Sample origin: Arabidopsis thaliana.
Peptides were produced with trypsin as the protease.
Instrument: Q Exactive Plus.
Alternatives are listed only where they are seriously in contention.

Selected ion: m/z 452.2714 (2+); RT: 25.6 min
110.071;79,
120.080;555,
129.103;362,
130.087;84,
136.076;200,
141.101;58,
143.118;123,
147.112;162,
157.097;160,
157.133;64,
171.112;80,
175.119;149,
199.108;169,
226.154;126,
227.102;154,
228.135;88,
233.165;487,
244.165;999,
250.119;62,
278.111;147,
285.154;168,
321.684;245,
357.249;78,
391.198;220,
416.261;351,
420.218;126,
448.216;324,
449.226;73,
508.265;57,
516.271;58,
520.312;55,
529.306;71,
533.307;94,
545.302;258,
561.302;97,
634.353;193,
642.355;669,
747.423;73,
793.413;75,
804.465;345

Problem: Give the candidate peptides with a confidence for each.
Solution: VGINYIPK
Certainty: firm, 99%

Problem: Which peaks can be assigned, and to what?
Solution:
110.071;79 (unassigned),
120.080;555 (unassigned),
129.103;362 (a2),
130.087;84 (y1-NH3),
136.076;200 (imm. Y),
141.101;58 (unassigned),
143.118;123 (int GI-CO),
147.112;162 (y1),
157.097;160 (b2),
157.133;64 (unassigned),
171.112;80 (int GI),
175.119;149 (unassigned),
199.108;169 (unassigned),
226.154;126 (y2-H2O),
227.102;154 (unassigned),
228.135;88 (int IN),
233.165;487 (unassigned),
244.165;999 (y2),
250.119;62 (int NY-CO),
278.111;147 (int NY),
285.154;168 (int GIN),
321.684;245 (unassigned),
357.249;78 (y3),
391.198;220 (int INY),
416.261;351 (unassigned),
420.218;126 (unassigned),
448.216;324 (int GINY),
449.226;73 (unassigned),
508.265;57 (unassigned),
516.271;58 (unassigned),
520.312;55 (y4),
529.306;71 (unassigned),
533.307;94 (unassigned),
545.302;258 (unassigned),
561.302;97 (unassigned),
634.353;193 (y5),
642.355;669 (b6-H2O),
747.423;73 (unassigned),
793.413;75 (unassigned),
804.465;345 (y7)